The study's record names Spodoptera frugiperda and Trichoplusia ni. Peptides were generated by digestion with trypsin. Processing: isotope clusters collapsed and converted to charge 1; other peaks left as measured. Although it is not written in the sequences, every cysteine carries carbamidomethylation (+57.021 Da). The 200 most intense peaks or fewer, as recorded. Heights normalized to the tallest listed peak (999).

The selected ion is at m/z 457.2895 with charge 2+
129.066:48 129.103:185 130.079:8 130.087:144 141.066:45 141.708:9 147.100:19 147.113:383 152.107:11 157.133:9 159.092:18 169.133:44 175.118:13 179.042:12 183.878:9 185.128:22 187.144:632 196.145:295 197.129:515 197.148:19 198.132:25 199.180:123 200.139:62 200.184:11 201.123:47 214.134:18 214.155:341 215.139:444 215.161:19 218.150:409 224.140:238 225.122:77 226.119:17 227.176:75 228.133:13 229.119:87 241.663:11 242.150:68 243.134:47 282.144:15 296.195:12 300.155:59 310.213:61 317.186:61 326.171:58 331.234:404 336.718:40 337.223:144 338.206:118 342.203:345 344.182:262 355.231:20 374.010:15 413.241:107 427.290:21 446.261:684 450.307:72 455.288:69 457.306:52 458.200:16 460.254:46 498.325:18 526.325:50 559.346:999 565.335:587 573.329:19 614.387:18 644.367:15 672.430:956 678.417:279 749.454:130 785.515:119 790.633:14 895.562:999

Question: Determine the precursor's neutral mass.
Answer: Taking the proton mass 1.00728 off the m/z and then multiplying by 2 gives 912.564 Da.

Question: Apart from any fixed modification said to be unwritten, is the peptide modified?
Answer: No, none to report.

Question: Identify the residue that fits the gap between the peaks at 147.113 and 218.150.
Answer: Gap of 71.037 observed, consistent with residue mass 71.037 for alanine (A).

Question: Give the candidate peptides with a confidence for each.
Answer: QLLLDLAK 99%

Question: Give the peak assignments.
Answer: 147.113 -> y1 +K | 218.150 -> y2 +A | 331.234 -> y3 +L | 446.261 -> y4 +D | 559.346 -> y5 +L | 672.430 -> y6 +L | 336.718 -> y6(2+) | 785.515 -> y7 +L | 242.150 -> b2 +QL | 355.231 -> b3 +L | 129.103 -> y1-H2O | 130.087 -> y1-NH3 | 200.139 -> y2-H2O | 201.123 -> y2-NH3 | 224.140 -> b2-H2O | 225.122 -> b2-NH3 | 337.223 -> b3-H2O | 338.206 -> b3-NH3 | 450.307 -> b4-H2O | 565.335 -> b5-H2O | 678.417 -> b6-H2O | 749.454 -> b7-H2O | 214.155 -> a2 | 157.133 -> LA-CO internal | 185.128 -> LA internal | 199.180 -> LL-CO internal | 227.176 -> LL internal | 229.119 -> LD internal | 300.155 -> DLA internal | 342.203 -> LLD internal | 413.241 -> LDLA internal | 455.288 -> LLLD internal | 200.184 -> LL-CO internal 13C | 215.161 -> a2 13C

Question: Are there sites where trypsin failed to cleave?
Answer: None present.

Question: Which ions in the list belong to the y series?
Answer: y1, y2, y3, y4, y5, y6 and y7.

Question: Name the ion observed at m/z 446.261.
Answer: m/z 446.261 is due to y4, that is, the last 4 residues (DLAK), charge 1+.